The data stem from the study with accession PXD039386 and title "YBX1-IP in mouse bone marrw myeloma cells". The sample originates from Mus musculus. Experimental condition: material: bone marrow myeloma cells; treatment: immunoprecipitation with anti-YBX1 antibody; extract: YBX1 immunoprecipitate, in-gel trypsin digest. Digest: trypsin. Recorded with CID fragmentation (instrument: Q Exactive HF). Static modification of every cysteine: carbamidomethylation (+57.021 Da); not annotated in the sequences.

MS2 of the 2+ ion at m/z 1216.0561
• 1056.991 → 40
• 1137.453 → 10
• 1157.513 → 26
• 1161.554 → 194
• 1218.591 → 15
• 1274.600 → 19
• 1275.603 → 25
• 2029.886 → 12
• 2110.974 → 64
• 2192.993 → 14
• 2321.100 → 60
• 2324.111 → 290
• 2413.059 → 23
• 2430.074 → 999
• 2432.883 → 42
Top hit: NTADSPTGEAAAAPGPSSSACLDAGR - 60%
Precursor neutral mass: 2430.098 Da
Matched peaks: 1157.513 b13, 1275.603 y13 isotope, 1274.600 y13, 2029.886 y22